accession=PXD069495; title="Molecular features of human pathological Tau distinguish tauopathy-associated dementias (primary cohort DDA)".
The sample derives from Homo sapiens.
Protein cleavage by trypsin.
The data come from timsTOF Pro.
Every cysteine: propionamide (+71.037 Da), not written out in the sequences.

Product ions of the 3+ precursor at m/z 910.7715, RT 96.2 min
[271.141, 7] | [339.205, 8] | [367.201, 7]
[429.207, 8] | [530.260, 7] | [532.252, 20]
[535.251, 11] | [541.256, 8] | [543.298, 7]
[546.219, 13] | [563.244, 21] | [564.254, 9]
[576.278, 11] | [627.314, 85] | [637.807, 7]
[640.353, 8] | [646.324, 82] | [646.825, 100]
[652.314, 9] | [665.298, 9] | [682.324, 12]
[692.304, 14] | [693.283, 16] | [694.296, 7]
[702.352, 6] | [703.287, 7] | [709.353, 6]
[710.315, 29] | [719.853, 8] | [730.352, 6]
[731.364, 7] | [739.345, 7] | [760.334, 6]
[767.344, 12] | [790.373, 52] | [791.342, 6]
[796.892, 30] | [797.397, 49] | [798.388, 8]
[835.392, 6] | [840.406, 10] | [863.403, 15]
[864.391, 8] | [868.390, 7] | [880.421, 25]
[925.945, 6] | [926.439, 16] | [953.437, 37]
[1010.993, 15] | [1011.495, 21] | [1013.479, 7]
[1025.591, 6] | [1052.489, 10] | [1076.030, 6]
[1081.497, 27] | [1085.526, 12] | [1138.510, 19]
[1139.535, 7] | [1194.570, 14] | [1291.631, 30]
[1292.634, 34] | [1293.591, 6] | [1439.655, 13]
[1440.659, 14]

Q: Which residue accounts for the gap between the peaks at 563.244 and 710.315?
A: A difference of 147.071 is observed; it matches phenylalanine (F), residue mass 147.068.

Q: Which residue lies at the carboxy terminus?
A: Residue: lysine (K).

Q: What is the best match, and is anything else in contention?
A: GNVEYFGLGNSPGFPLQYYPYYGK (high, 99%)

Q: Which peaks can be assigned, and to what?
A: 367.201 -> y3 | 530.260 -> y4 | 627.314 -> y5 | 790.373 -> y6 | 953.437 -> y7 | 1081.497 -> y8 | 541.256 -> y8^2+ | 1194.570 -> y9 | 1291.631 -> y10 | 646.324 -> y10^2+ | 719.853 -> y11^2+ | 796.892 -> y13^2+ | 840.406 -> y14^2+ | 925.945 -> y16^2+ | 1010.993 -> y18^2+ | 271.141 -> b3 | 563.244 -> b5 | 710.315 -> b6 | 767.344 -> b7 | 880.421 -> b8 | 1138.510 -> b11 | 1439.655 -> b14 | 637.807 -> y10-NH3^2+ | 1076.030 -> y19-NH3^2+ | 546.219 -> b5-NH3 | 692.304 -> b6-H2O | 693.283 -> b6-NH3 | 863.403 -> b8-NH3 | 535.251 -> a5 | 739.345 -> a7 | 339.205 -> PLQ internal | 646.825 -> y10^2+ iso1 | 797.397 -> y13^2+ iso1 | 1011.495 -> y18^2+ iso1 | 1292.634 -> y10 iso1 | 1440.659 -> b14 iso1

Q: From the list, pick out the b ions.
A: b3, b5, b6, b7, b8, b11 and b14.

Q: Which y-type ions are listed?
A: y3, y4, y5, y6, y7, y8, y9, y10, y11, y13, y14, y16 and y18.